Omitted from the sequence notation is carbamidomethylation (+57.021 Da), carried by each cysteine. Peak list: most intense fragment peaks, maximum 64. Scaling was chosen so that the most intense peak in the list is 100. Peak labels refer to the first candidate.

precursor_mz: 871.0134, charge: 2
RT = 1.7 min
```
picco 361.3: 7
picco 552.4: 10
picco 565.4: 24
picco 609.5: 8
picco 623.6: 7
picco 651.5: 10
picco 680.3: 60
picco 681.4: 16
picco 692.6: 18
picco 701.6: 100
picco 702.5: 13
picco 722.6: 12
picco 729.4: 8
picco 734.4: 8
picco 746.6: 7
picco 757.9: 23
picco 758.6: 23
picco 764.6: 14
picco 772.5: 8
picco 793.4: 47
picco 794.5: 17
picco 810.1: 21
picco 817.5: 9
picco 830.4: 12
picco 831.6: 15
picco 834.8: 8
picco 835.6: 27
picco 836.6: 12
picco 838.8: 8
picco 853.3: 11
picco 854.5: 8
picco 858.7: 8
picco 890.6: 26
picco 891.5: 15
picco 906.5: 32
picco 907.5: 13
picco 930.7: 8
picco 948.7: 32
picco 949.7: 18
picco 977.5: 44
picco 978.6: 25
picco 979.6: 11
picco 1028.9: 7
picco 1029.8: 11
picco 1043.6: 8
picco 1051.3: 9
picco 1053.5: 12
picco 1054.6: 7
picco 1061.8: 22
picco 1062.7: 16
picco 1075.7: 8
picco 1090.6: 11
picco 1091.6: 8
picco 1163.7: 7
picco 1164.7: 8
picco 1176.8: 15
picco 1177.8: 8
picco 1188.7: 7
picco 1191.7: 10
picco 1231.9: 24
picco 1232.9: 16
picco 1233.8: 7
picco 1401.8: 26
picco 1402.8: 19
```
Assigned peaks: y3 = 361.3, y5 = 565.4, y6 = 680.3, y7 = 793.4, y8 = 906.5, y9 = 977.5, y10 = 1090.6, y11 = 1191.7, y13 = 1401.8, y13++ = 701.6, y14++ = 757.9, b6 = 651.5, b7 = 764.6, b8 = 835.6, b9 = 948.7, b10 = 1061.8, b11 = 1176.8, b7-H2O = 746.6, b8-H2O = 817.5, b9-H2O = 930.7, b10-H2O = 1043.6, a6 = 623.6, y6 M+1 = 681.4, y7 M+1 = 794.5, b8 M+1 = 836.6, y8 M+1 = 907.5, b9 M+1 = 949.7, y9 M+1 = 978.6, b10 M+1 = 1062.7, y10 M+1 = 1091.6, b11 M+1 = 1177.8, y13 M+1 = 1402.8
Peptide call: ILLPLTLAILDGM(ox)SVR
Estimated confidence: almost certain, 99%
Competing matches: none
Mods: oxidation on M13 | Molecular formula: C79H141N19O22S | Theoretical neutral mass: 1740.0219 Da | Precursor error: -5.6 ppm | Explained intensity: 65% | Order taken from the database: P4-L5, G12-M13, S14-R16

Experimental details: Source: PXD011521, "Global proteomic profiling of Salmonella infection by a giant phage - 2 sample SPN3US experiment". Digest: trypsin. Note that the instrument was LTQ Orbitrap Velos. The fragment scans are low resolution (about ±0.5 m/z).